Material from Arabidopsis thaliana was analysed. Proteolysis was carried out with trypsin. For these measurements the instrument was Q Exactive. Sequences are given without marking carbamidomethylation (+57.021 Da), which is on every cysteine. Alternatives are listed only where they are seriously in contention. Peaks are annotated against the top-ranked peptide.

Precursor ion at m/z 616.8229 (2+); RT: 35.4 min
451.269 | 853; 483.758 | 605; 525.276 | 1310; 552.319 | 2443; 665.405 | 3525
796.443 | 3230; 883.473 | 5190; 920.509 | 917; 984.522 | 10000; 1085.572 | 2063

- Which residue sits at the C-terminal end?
  R, that is, arginine.

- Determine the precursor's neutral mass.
  Take the m/z, subtract 1.00728, multiply what remains by 2, and you get 1231.631 Da.

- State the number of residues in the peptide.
  Length: 10 residues.

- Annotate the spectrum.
  m/z 984.522: y8
m/z 883.473: y7
m/z 665.405: y5
m/z 796.443: y6
m/z 552.319: y4
m/z 1085.572: y9
m/z 451.269: y3
m/z 483.758: y8-H2O²⁺

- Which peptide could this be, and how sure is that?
  1. FTTSMITYIR (99%)

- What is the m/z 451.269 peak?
  m/z 451.269, ion y3, the last 3 residues (YIR), charge 1+.

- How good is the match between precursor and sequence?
  Calculated m/z 616.8208 implies an error of +3.4 ppm.

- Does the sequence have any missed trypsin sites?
  No.